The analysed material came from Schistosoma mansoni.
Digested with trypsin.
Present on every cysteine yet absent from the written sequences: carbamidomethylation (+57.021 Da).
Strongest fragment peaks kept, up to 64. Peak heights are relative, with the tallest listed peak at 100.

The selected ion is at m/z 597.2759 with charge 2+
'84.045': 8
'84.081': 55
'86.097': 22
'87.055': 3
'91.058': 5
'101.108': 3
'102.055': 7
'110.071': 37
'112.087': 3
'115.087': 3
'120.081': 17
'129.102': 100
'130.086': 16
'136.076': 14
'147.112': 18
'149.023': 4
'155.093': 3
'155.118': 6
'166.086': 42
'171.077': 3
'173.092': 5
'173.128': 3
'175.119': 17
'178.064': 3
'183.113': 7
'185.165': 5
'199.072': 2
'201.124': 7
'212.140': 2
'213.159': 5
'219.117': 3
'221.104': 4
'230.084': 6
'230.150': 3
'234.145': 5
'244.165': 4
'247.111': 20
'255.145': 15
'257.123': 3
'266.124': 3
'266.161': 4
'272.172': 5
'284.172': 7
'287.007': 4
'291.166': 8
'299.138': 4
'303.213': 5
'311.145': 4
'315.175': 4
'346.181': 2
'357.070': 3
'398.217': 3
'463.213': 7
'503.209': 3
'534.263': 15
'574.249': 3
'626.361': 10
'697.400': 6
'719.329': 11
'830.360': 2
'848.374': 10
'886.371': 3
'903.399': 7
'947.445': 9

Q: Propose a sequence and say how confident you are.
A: VM[+15.9949]VEGAQGDGSK
Certainty: 99%
Alternatives: none in contention

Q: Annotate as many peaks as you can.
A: 129.102 = y(1)-H2O, 84.081 = imm K-NH3, 247.111 = b(2), 147.112 = y(1), 130.086 = y(1)-NH3, 719.329 = y(8), 848.374 = y(9), 947.445 = y(10), 291.166 = y(3), 84.045 = imm E-H2O, 463.213 = y(5), 183.113 = b(2)-CH4SO, 102.055 = imm E, 903.399 = b(9), 234.145 = y(2), 574.249 = y(6)-NH3, 101.108 = imm K, 219.117 = a(2), 886.371 = b(9)-NH3, 346.181 = b(3), 830.360 = y(9)-H2O

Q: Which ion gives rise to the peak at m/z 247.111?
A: It is b(2) at m/z 247.111: the first 2 residues (VM), charge 1+.

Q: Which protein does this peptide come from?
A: Filamin (A0A5K4E8T7), residues 490 to 501 (not unique: other genes encoding it, 4).

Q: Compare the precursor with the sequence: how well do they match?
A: m/z (calc) = 597.2770; error = -1.8 ppm.